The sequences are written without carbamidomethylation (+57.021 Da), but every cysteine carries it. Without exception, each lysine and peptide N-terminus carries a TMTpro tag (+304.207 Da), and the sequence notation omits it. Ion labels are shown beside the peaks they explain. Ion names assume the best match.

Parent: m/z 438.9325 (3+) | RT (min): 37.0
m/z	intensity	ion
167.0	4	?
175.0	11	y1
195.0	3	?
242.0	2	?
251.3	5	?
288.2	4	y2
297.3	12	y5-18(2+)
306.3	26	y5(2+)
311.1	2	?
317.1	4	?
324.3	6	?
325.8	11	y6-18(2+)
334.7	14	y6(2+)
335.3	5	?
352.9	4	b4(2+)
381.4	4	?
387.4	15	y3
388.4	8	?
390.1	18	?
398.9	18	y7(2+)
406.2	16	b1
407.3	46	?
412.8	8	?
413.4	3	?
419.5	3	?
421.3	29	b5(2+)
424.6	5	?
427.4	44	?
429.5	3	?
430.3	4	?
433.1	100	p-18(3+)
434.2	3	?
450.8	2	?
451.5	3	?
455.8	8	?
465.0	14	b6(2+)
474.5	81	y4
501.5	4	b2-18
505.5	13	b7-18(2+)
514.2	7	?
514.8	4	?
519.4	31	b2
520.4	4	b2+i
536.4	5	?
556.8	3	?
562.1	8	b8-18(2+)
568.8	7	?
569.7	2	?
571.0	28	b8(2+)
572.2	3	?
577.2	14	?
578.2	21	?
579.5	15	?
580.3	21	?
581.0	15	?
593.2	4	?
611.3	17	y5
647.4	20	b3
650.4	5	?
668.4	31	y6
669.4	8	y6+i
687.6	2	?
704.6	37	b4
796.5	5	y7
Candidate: TLQGHSVIR
Posterior probability: 99%
Elemental formula: C51[13C]7H100N16[15N]2O16 | Error: +1.3 ppm | Explained intensity: 63% | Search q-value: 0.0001 | Protein: Transcriptional repressor p66-beta (Gatad2b, Q8VHR5) | Organism: Mus musculus | Residues whose order the peaks leave open: none

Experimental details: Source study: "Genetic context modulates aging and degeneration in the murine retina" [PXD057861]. The sample is from Mus musculus. Conditions of this sample: material: retina; mixed conditions: nine mouse strains at 4, 12 and 18 months, both sexes, plus pooled carrier channel. Protease for the digest: trypsin. Instrument and fragmentation method: Orbitrap Eclipse, CID. Expect fragment mass errors of up to 0.5 m/z.